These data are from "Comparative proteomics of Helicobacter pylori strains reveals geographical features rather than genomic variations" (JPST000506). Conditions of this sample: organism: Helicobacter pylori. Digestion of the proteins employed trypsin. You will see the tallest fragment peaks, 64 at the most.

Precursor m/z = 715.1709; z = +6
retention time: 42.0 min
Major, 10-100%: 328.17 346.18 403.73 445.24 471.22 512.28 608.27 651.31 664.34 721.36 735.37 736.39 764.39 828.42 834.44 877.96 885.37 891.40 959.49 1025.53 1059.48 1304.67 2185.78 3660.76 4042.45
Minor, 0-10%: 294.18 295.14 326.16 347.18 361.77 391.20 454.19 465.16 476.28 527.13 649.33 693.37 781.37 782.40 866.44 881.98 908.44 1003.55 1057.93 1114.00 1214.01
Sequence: VAGEHNILPASTNPTIPFTVNTEAEHMDM(ox)LMVC(cam)HHLDK, probability 0.25; VAGEHNILPASTNPTIPFTVNTEAEHM(ox)DMLMVC(cam)HHLDK, probability 0.20; VAGEHNILPASTNPTIPFTVNTEAEHMDMLM(ox)VC(cam)HHLDK, probability 0.20
The peaks do not settle the modification site.
Measured neutral mass: 4284.982 Da
Marked peaks for the first candidate: 328.17 (int PFT-H2O); 346.18 (int PFT); 445.24 (int PFTV); 471.22 (int PASTN); 512.28 (y4); 608.27 (b6); 649.33 (y5); 693.37 (a7); 721.36 (b7); 834.44 (b8); 891.40 (y7-NH3); 908.44 (y7); 1114.00 (y18(2+)); 1214.01 (y20(2+)); 1304.67 (b13); 3660.76 (y32-H2O)